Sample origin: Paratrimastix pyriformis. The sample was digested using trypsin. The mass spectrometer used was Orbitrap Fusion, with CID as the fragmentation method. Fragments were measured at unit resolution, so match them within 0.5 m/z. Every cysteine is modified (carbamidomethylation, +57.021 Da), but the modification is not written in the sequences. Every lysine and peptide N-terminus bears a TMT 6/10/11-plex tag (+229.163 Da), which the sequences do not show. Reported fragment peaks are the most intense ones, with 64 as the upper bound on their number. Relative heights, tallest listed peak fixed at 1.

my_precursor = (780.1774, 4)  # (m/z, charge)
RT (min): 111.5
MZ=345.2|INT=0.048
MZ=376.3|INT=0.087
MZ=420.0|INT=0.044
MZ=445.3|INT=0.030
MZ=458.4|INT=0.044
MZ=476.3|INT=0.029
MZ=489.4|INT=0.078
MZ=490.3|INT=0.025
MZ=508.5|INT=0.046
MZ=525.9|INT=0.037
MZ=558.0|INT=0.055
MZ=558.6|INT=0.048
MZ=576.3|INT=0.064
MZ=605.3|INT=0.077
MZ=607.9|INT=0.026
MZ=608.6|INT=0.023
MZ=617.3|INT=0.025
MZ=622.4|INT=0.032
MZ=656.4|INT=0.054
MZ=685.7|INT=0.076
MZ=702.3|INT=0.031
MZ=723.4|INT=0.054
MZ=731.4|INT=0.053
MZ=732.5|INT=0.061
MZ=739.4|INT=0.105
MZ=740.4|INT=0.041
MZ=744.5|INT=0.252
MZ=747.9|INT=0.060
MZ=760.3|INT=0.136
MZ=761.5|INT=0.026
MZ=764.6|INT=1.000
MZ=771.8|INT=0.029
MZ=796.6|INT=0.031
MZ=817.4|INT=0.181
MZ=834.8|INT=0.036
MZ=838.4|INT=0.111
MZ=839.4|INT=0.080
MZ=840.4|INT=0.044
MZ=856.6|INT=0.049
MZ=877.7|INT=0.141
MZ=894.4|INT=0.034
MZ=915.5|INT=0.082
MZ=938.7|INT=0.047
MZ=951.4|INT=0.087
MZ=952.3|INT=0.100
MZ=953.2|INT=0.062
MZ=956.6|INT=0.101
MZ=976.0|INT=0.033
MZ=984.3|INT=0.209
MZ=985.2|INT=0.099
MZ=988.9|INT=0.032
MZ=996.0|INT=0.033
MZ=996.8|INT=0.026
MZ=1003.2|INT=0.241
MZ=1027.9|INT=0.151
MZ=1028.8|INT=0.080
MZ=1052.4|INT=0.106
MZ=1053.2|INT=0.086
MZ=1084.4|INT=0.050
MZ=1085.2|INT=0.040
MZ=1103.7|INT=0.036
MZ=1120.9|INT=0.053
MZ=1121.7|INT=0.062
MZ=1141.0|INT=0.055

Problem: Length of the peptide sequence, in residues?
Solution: It has 22 residues.

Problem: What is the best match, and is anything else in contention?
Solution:
1. TYNMVIISPILERDEVHM[Oxidation]NQIK [99%]

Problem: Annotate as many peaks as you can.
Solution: y1 = 376.3; y2 = 489.4; y2 isotope = 490.3; y4 = 731.4; b4 = 739.4; b4 isotope = 740.4; b5 = 838.4; b6 = 951.4; y14++ = 984.3; y15++ = 1027.9; b16++ = 1052.4